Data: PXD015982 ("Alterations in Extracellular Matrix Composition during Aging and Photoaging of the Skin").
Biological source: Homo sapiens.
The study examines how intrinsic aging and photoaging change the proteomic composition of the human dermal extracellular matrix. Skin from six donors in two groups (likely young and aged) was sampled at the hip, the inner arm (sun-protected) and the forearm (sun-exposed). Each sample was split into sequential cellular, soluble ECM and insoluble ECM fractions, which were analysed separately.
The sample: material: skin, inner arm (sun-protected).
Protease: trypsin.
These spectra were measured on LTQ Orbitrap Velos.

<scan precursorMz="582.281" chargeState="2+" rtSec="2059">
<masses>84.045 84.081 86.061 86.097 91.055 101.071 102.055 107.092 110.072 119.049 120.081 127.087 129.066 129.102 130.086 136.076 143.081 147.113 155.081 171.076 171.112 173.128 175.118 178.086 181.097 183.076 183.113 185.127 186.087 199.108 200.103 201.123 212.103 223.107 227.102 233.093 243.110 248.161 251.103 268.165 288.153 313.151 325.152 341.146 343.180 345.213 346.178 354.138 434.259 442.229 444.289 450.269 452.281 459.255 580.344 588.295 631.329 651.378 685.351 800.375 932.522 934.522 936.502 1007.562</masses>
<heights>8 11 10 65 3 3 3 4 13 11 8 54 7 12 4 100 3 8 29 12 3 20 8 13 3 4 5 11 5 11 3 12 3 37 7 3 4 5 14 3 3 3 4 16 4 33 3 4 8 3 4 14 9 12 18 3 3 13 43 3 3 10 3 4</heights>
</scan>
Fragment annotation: 84.045: immonium E-H2O | 84.081: immonium K-NH3 | 86.097: immonium L/I | 102.055: immonium E | 129.102: y1-H2O+ | 130.086: y1-NH3+ | 136.076: immonium Y | 147.113: y1+ | 171.112: internal PT-CO | 173.128: internal SL-CO | 181.097: internal PT-H2O | 183.113: internal SL-H2O | 199.108: internal PT | 201.123: internal SL | 212.103: internal NP | 223.107: a2+ | 227.102: internal PE | 233.093: b2-H2O+ | 248.161: y2+ | 251.103: b2+ | 313.151: internal NPT | 341.146: internal PEN | 343.180: y6++ | 345.213: y3+ | 346.178: b3-H2O+ | 442.229: y4-NH3+ | 459.255: y4+ | 588.295: y5+ | 685.351: y6+ | 800.375: y7+
Call: YSLDPENPTK, 0.99
Molecular formula: C51H78N12O19
Calculated mass: 1162.5506 Da
Intensity explained: 60%
Cleavages seen: 8 of 9
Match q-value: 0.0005
Protein: Large ribosomal subunit protein uL22 (RPL17, P18621)
Position in protein: 4-13
Species: Homo sapiens
Residues whose order the peaks leave open: Y1-S2